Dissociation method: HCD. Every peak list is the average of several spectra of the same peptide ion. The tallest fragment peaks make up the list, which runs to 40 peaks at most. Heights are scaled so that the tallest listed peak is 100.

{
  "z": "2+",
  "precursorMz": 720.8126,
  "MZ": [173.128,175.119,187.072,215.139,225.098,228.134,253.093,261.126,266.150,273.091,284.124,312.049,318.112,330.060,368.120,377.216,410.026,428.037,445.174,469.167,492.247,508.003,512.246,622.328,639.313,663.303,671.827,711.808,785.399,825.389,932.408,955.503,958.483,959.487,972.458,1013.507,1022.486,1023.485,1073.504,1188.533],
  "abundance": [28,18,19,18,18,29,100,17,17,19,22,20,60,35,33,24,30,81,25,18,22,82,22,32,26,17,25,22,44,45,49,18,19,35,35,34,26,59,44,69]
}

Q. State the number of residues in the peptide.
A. The peptide is 11 residues long.

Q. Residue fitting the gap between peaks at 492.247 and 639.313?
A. The spacing comes out at 147.066. That corresponds to phenylalanine (F), residue mass 147.068.

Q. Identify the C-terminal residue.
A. Arginine, R.

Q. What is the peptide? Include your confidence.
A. DHDTFWFDTTR [almost certain]

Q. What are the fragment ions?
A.
m/z 175.12: y1+
m/z 225.10: a2+
m/z 253.09: b2+
m/z 368.12: b3+
m/z 377.22: y3+
m/z 469.17: b4+
m/z 492.25: y4+
m/z 639.31: y5+
m/z 663.30: y10++
m/z 711.81: parent-H2O++
m/z 825.39: y6+
m/z 972.46: y7+
m/z 1073.50: y8+
m/z 1188.53: y9+

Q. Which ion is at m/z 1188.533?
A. The identity of the m/z 1188.533 peak is y9+: the last 9 residues (DTFWFDTTR), charge 1+.

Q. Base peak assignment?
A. Peak at m/z 253.093, assigned b2+: the first 2 residues (DH), charge 1+.